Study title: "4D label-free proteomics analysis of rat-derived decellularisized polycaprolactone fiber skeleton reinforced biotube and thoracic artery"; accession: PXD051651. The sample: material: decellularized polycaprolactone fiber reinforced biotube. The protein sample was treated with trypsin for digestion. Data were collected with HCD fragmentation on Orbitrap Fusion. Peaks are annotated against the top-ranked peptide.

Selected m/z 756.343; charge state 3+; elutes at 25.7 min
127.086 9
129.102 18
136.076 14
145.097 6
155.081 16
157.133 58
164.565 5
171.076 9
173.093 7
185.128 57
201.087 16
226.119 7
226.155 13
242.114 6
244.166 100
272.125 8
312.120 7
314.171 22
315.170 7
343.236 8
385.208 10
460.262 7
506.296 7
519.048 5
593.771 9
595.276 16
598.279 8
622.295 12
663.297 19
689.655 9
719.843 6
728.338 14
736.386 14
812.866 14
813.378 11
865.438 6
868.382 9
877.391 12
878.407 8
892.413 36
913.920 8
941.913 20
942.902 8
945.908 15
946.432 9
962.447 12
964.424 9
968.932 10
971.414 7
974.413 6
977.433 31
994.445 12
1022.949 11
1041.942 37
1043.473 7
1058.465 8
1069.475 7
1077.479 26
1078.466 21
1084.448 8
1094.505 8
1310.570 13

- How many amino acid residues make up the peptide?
  Peptide length = 20 residues.

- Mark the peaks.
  {"244.166": "y2", "343.236": "y3", "506.296": "y4", "736.386": "y6", "865.438": "y7", "1094.505": "y9", "1310.570": "y11", "719.843": "y12++", "812.866": "y14++", "877.391": "y15++", "941.913": "y16++", "977.433": "y17++", "1041.942": "y18++", "1077.479": "y19++", "185.128": "b2", "314.171": "b3", "385.208": "b4", "129.102": "y1-H2O", "226.155": "y2-H2O", "962.447": "y8-H2O", "868.382": "y15-H2O++", "968.932": "y17-NH3++", "157.133": "a2", "173.093": "int AE-CO", "201.087": "int AE", "272.125": "int AEA", "136.076": "Imm-Y"}

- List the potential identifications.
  {"LAEAEEADKSENDETEYVPK": "99%"}

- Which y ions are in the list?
  y2, y3, y4, y6, y7, y9, y11, y12, y14, y15, y16, y17, y18 and y19.

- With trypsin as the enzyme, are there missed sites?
  1, located after K9.

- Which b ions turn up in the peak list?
  b2, b3 and b4.

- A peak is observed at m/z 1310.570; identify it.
  You are looking at y11 at m/z 1310.570, which corresponds to the last 11 residues (SENDETEYVPK), charge 1+.